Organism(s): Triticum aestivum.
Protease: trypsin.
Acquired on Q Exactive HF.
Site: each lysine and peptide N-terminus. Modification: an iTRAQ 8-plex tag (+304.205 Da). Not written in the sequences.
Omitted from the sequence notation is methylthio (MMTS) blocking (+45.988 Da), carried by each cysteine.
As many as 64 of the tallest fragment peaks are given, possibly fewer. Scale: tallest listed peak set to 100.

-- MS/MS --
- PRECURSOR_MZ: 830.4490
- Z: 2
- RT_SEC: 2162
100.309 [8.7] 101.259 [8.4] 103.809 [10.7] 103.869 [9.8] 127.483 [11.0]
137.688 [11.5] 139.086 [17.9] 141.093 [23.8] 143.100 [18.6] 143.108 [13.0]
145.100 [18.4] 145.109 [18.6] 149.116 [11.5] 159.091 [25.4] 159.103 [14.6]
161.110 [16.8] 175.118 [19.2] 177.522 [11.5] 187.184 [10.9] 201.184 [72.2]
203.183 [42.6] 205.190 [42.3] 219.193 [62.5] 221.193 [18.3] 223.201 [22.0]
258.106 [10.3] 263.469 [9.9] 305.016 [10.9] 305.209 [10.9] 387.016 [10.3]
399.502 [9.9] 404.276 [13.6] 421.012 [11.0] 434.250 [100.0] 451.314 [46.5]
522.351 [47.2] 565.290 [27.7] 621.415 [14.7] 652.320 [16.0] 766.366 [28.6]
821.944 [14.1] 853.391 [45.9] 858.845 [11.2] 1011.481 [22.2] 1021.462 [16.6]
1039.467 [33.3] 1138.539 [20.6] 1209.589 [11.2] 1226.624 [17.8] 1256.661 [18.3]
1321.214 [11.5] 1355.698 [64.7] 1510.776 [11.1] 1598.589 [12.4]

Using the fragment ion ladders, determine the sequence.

In neutral form, the 2+ precursor at m/z 830.4490 has a mass of 1658.883 Da.

y ladder, read from the C-terminal end, beginning with water plus a proton (19.018):
y1 451.314: +432.296 = K(+304.21)
y2 522.351: +71.037 = A
y3 621.415: +99.064 = V
y? 1226.624: +605.209 = a gap (residues unknown)
End of the y ladder to MH+: 433.27 = E with the terminal +304.21

b fragments, read from the N-terminus, starting with one proton (1.007):
b1 434.250: +433.243 = E with the terminal +304.21
b2 565.290: +131.040 = M
b3 652.320: +87.030 = S
b4 766.366: +114.046 = N
b5 853.391: +87.025 = S
b6 1039.467: +186.076 = W
b7 1138.539: +99.072 = V
b8 1209.589: +71.050 = A
Going from the last b ion to the whole peptide (MH+ minus water): 432.29 = K(+304.21)

The match is EMSNSWVAK (calculated mass 1658.891 Da).

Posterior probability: 99%
Peak assignments: b1 at 434.250; y2 at 522.351; y1 at 451.314; b5 at 853.391; b6 at 1039.467; b4 at 766.366; b2 at 565.290; imm(W) at 159.091; a6 at 1011.481; b7 at 1138.539; y8 at 1226.624; b6-18 at 1021.462; b3 at 652.320; y3 at 621.415; b8 at 1209.589; whole tag at 305.209